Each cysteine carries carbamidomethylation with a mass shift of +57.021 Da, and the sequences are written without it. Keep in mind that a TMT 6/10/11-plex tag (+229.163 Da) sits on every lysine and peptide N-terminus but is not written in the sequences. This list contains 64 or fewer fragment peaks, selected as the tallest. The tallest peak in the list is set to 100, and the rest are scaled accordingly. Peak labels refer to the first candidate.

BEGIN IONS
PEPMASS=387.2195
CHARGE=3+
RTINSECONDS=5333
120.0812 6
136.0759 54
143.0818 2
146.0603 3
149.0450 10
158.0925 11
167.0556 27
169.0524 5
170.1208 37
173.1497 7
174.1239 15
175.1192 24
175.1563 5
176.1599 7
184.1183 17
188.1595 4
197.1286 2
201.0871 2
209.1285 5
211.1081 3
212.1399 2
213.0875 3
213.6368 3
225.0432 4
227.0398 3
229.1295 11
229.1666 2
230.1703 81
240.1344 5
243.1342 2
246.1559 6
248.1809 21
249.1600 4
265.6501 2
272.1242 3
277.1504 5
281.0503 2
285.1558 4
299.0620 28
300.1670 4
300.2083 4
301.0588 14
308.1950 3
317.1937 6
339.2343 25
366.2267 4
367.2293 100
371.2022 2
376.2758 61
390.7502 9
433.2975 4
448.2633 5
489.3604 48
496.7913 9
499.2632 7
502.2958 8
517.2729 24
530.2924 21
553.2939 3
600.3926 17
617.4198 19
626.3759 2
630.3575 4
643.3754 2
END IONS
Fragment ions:
175.1192  y1
246.1559  y2
317.1937  y3
517.2729  y5
630.3575  y6
367.2293  b1
184.1183  b1(2+)
530.2924  b2
265.6501  b2(2+)
643.3754  b3
158.0925  y1-NH3
229.1295  y2-NH3
300.1670  y3-NH3
371.2022  y4-NH3
499.2632  y5-H2O
339.2343  a1
502.2958  a2
272.1242  int(EAA)
136.0759  imm. Y
230.1703  cleaved tag
Possible sequences:
1. HYLEAAAR (confidence 0.98)
Modifications: only the fixed ones
Molecular formula: C49[13C]4H83N14[15N]O14
Calculated monoisotopic mass: 1158.6348 Da
Error: +1.6 ppm
Cleavages seen: 6 of 7
Protein's organism: Homo sapiens
Stretches of unproven order: E4-A5

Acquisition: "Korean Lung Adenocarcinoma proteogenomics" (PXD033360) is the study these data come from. This sample is of Homo sapiens origin. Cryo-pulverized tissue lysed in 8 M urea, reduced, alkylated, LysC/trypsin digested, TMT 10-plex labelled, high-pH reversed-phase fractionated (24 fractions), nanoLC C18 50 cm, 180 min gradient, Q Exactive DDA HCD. Sample details: material: lung tissue; clinical group: never-smoker lung adenocarcinoma without EGFR or ALK alteration; extract: tryptic peptides, high-pH reversed-phase fraction, global proteome; fraction: 14. Peptides were generated by digestion with trypsin. Run on Q Exactive, fragmented with HCD.